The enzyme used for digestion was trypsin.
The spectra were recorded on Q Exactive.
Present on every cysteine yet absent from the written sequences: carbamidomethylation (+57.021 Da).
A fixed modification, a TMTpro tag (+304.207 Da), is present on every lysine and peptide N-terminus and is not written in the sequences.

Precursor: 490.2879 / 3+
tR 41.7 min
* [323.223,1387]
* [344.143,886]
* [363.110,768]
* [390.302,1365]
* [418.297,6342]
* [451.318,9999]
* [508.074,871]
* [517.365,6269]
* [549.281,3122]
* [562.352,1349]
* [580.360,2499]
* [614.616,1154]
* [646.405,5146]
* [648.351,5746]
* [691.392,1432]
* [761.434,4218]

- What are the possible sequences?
  LVEDQEK, probability 99%

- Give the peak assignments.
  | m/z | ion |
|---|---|
| 344.143 | VED internal |
| 390.302 | a(1) |
| 418.297 | b(1) |
| 451.318 | y(1) |
| 517.365 | b(2) |
| 562.352 | y(2)-H2O |
| 580.360 | y(2) |
| 646.405 | b(3) |
| 691.392 | y(3)-NH3 |
| 761.434 | b(4) |

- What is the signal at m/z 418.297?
  m/z 418.297 is identified as b(1), representing the first residue (L), charge 1+.

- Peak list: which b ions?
  b1, b2, b3 and b4.

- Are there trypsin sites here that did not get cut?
  Missed sites: 0.